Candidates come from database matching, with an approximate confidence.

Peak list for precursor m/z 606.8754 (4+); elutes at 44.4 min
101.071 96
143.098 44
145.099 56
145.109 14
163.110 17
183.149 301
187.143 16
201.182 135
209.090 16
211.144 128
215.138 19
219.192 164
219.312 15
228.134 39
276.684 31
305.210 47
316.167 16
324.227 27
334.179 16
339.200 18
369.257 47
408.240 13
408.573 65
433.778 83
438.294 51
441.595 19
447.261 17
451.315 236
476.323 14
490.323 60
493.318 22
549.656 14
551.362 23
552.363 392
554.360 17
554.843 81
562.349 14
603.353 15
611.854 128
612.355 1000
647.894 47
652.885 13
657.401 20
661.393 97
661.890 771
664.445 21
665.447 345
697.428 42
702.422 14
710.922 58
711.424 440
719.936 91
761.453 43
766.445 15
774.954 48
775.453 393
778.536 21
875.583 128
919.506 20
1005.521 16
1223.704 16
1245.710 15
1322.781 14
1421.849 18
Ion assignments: 101.071 (imm Q), 183.149 (internal-PI-CO), 187.143 (internal-IT-CO), 211.144 (internal-PI), 215.138 (internal-IT), 228.134 (internal-VQ), 276.684 (y2++), 305.210 (whole tag), 324.227 (internal-PII), 339.200 (internal-QPI), 369.257 (b1++), 433.778 (b2++), 438.294 (y5++), 451.315 (y1), 490.323 (b3++), 493.318 (y6-H2O++), 552.363 (y2), 554.843 (b4++), 603.353 (b5-H2O++), 612.355 (b5++), 652.885 (b6-H2O++), 661.890 (b6++), 665.447 (y3), 702.422 (b7-H2O++), 711.424 (b7++), 766.445 (b8-H2O++), 775.453 (b8++), 778.536 (y4), 875.583 (y5), 1223.704 (b5), 1322.781 (b6), 1421.849 (b7)
Best candidate: (itraq8)-K(itraq8)ELEDVVQPIITK(itraq8)
Confidence: high, 99%
Alternatives: none close
Monoisotopic mass: 2423.4767 Da; Share of listed intensity explained: 79%; Backbone bonds with an ion: 12 of 12; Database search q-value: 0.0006; Order not fixed by the main ion series: none

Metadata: Sample species: Penaeus vannamei. Experimental condition: material: hepatopancreas; treatment: white spot syndrome virus infection; time: 12 h post infection. The enzyme used for digestion was trypsin. The measurements were made on Q Exactive HF.